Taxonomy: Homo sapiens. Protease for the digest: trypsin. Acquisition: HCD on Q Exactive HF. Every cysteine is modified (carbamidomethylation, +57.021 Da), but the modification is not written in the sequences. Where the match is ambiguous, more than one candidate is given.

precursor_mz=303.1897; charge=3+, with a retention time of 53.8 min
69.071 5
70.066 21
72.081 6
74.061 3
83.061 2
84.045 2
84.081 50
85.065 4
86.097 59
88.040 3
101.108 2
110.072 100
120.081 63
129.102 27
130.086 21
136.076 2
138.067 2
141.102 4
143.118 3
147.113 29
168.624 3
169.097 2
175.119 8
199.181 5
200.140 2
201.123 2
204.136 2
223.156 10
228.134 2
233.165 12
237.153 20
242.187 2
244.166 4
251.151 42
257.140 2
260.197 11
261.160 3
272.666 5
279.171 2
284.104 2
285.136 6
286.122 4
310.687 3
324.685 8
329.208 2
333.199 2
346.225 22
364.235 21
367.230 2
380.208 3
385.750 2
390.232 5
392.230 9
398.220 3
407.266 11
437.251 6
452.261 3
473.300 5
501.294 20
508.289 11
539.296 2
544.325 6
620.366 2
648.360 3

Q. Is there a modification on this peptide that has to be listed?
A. No, nothing to report.

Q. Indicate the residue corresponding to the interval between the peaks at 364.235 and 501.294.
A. The gap equals 137.059 and corresponds to histidine (H), which has a residue mass of 137.059.

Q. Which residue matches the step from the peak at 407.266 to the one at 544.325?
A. The gap is 137.059, which matches histidine (H), residue mass 137.059.

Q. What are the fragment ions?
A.
ion	m/z
y1^2	74.06
K-17 immonium	84.08
L/I immonium	86.10
K immonium	101.11
H immonium	110.07
F immonium	120.08
y1-18	129.10
y1-17	130.09
y1	147.11
y3^2	204.14
a2	223.16
int FL-28	233.17
y2-18	242.19
b2	251.15
int HF-28	257.14
y2	260.20
int FL	261.16
y4^2	272.67
int HF	285.14
b5^2	324.69
y5^2	329.21
b3-18	346.23
b3	364.24
y6^2	385.75
int IHF	398.22
y3	407.27
a4	473.30
b4	501.29
y4	544.33
a5	620.37
b5	648.36

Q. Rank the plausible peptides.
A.
1) HLIHFLK (prob. 99%)

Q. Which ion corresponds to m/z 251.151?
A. Identity of m/z 251.151: b2 - the first 2 residues (HL), charge 1+.